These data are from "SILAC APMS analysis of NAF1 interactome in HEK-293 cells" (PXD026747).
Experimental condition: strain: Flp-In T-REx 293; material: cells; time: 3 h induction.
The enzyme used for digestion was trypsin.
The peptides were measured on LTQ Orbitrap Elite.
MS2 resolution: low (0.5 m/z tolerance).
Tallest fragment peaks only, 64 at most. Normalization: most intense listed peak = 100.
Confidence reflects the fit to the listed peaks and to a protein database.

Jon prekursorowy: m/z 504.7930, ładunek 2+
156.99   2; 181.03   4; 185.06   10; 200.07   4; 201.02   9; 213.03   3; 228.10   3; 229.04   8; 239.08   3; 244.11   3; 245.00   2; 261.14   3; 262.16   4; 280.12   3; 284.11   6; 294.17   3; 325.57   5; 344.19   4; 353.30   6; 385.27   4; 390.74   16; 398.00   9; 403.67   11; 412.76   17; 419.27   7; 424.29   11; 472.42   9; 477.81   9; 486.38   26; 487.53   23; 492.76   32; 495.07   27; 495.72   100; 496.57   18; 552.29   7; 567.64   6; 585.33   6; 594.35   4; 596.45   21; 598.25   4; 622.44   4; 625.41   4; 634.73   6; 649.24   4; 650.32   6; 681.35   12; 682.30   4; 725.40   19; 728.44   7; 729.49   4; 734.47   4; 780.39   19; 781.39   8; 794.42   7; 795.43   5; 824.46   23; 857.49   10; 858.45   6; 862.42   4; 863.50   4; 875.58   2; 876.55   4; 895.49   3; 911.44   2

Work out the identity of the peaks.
{"y1 +R[+6.0201]": 181.03, "y3 +TA": 353.30, "y4 +A": 424.29, "y6 +TA": 596.45, "y7 +E": 725.40, "y8 +V": 824.46, "y8²⁺": 412.76, "y9 +A": 895.49, "b2 +IA": 185.06, "b3 +V": 284.11, "b6 +ETA": 585.33, "a4": 385.27, "a5": 486.38, "precursor-H2O²⁺": 495.72}

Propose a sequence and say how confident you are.
IAVETAATAR[+6.0201]
ID confidence: very strong, 99%
Alternative assignments: none close

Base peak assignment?
The ion at m/z 495.72 is precursor-H2O²⁺, corresponding to the whole peptide after loss of water.